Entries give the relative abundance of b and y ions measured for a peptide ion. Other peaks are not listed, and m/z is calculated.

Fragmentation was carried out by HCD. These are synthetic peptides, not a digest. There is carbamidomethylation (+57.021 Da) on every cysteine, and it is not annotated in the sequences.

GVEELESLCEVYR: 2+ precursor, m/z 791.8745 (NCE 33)
157.10 44 b2
175.12 80 y1
286.14 22 b3
338.18 22 y2
437.25 14 y3
726.32 23 y5
839.41 28 y6
926.44 100 y7
1055.48 81 y8
1168.57 62 y9
1297.61 19 y10

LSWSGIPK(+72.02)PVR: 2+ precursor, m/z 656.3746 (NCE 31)
175.12 21 y1
201.12 16 b2
334.71 10 y5 2+
371.24 17 y3
531.26 11 b5
556.32 1 y9 2+
644.34 1 b6
668.41 100 y5
781.49 6 y6
838.51 23 y7
925.55 22 y8
1111.63 14 y9
1137.63 1 b10
1198.66 5 y10

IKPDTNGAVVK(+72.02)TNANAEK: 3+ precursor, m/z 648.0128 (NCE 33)
147.11 12 y1
242.19 13 b2
276.16 6 y2
347.19 12 y3
363.69 4 b7 2+
399.21 4 b8 2+
448.75 2 b9 2+
461.24 17 y4
474.24 10 y8 2+
523.78 7 y9 2+
532.27 14 y5
646.32 32 y6
726.38 14 b7
747.36 100 y7
797.42 40 b8
798.42 12 b15 2+
850.93 7 y16 2+
896.48 37 b9
947.48 67 y8
995.55 15 b10
1046.55 47 y9
1145.62 12 y10
1195.67 3 b11
1216.65 2 y11

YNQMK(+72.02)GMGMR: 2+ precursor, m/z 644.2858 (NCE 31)
175.12 100 y1
276.13 2 y5 2+
278.11 52 b2
306.16 10 y2
363.18 56 y3
406.17 34 b3
441.70 1 y7 2+
494.22 14 y4
537.21 8 b4
551.24 95 y5
557.23 2 b9 2+
751.36 87 y6
882.40 80 y7
1010.46 51 y8
1124.50 11 y9

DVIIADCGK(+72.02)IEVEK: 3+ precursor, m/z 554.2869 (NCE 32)
147.11 95 y1
215.10 78 b2
328.19 100 b3
375.22 25 y3
441.27 7 b4
504.27 32 y4
512.31 2 b5
575.28 14 y9 2+
610.79 4 y10 2+
617.35 38 y5
627.33 18 b6
723.88 8 y12 2+
817.47 12 y6
874.49 27 y7
1157.59 2 b10

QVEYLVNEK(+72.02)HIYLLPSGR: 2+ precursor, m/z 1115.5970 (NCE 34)
175.12 40 y1
228.13 21 b2
232.14 5 y2
357.18 32 b3
416.23 100 y4
520.24 15 b4
529.31 35 y5
633.32 8 b5
642.39 20 y6
749.90 4 y12 2+
805.46 46 y7
855.98 4 y14 2+
918.54 25 y8
975.48 12 b8
1055.60 36 y9
1255.72 22 y10
1312.65 6 b10
1384.76 19 y11
1425.74 7 b11
1498.80 58 y12
1597.87 32 y13
1701.88 5 b13
1710.95 11 y14
1874.02 9 y15

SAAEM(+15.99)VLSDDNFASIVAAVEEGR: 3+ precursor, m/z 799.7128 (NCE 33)
159.08 8 b2
175.12 9 y1
230.11 5 b3
232.14 19 y2
359.16 5 b4
361.18 18 y3
490.23 26 y4
506.19 9 b5
589.29 35 y5
605.26 23 b6
660.33 67 y6
718.34 22 b7
731.37 100 y7
805.38 4 b8
830.44 95 y8
920.40 4 b9
943.52 20 y9
1030.55 51 y10
1035.43 5 b10
1101.59 22 y11
1149.47 24 b11
1248.66 3 y12
1296.54 8 b12
1454.61 2 b14

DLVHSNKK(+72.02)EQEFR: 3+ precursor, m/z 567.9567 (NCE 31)
175.12 100 y1
226.12 36 y3 2+
229.12 41 b2
233.13 8 b4 2+
322.19 17 y2
328.19 6 b3
451.23 6 y3
465.25 15 b4
497.77 3 b8 2+
518.77 22 y7 2+
562.29 6 b9 2+
579.29 29 y4
619.31 15 y9 2+
626.32 2 b10 2+
666.32 16 b6
687.84 79 y10 2+
708.33 31 y5
737.38 12 y11 2+
764.38 10 b12 2+
908.45 14 y6
1150.59 2 y8
1237.62 5 y9

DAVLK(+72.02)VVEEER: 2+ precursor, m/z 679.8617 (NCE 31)
175.12 83 y1
187.07 38 b2
286.14 100 b3
300.17 3 b5 2+
304.16 9 y2
331.16 4 y5 2+
399.22 34 b4
433.20 15 y3
537.30 9 y8 2+
562.25 12 y4
599.34 7 b5
661.32 46 y5
698.41 1 b6
760.38 59 y6
926.52 1 b8
960.50 67 y7
1073.58 50 y8
1172.65 1 y9

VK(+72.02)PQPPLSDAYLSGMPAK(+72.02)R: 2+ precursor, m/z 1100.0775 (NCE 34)
175.12 12 y1
300.19 22 b2
375.24 2 y2
397.24 2 b3
446.27 3 y3
525.30 9 b4
543.32 13 y4
731.39 5 y6
789.40 5 y14 2+
818.42 9 y7
828.92 5 b15 2+
837.93 100 y15 2+
931.50 10 y8
1094.57 6 y9
1165.60 14 y10
1280.63 7 y11
1367.66 10 y12
1480.75 3 y13
1577.80 13 y14
1656.83 2 b15
1674.85 34 y15
1899.96 12 y17

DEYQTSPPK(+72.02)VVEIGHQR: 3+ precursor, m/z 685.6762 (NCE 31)
175.12 7 y1
220.62 1 y3 2+
245.08 22 b2
249.13 3 y4 2+
303.18 4 y2
305.67 1 y5 2+
370.20 1 y6 2+
419.73 2 y7 2+
440.24 3 y3
469.26 3 y8 2+
497.26 14 y4
536.20 2 b4
569.32 2 y9 2+
610.34 5 y5
617.85 8 y10 2+
637.25 2 b5
666.38 100 y11 2+
709.89 11 y12 2+
723.34 1 b12 2+
739.38 10 y6
760.41 4 y13 2+
824.44 1 y14 2+
838.45 10 y7
905.98 1 y15 2+
937.52 7 y8
1118.50 1 b9
1137.64 1 y9
1234.69 6 y10
1331.74 3 y11
1418.78 1 y12

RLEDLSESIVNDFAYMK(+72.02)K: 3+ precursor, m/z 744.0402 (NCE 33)
147.11 63 y1
347.23 60 y2
465.73 9 b8 2+
478.27 34 y3
514.26 36 b4
627.35 37 b5
641.33 38 y4
686.34 14 b12 2+
712.37 34 y5
843.42 43 b7
859.44 32 y6
930.45 100 b8
974.47 19 y7
1043.54 77 b9
1088.51 51 y8
1187.58 35 y9
1371.68 16 b12